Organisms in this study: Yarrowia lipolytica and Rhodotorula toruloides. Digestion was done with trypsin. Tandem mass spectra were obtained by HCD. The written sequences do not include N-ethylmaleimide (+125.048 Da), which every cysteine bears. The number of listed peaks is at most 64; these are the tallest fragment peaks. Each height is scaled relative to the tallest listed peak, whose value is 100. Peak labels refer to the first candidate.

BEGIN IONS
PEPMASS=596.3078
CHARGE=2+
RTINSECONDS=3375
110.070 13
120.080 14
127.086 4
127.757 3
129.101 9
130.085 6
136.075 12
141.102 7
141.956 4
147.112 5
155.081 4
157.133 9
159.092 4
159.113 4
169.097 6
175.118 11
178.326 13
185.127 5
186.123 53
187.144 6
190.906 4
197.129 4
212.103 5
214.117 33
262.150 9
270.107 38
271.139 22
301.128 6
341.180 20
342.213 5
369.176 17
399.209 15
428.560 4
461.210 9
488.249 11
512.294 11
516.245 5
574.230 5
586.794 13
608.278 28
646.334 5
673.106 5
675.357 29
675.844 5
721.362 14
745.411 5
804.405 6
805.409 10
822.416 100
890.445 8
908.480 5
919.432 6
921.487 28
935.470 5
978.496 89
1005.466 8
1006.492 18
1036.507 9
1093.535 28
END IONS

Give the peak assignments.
[(175.118, "y1 +R"), (461.210, "y4 +GND"), (608.278, "y5 +F"), (721.362, "y6 +I"), (822.416, "y7 +T"), (921.487, "y8 +V"), (978.496, "y9 +G"), (214.117, "b2 +NV"), (271.139, "b3 +G"), (804.405, "y7-H2O"), (186.123, "a2"), (120.080, "immonium F")]

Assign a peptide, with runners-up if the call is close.
NVGVTIFGNDR - 0.99

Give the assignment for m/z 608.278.
The identity of the m/z 608.278 peak is y5: the last 5 residues (FGNDR), charge 1+.

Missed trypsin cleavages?
No, none.

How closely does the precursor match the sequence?
Expected m/z 596.3095; deviation -2.8 ppm.

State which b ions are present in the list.
b2 and b3.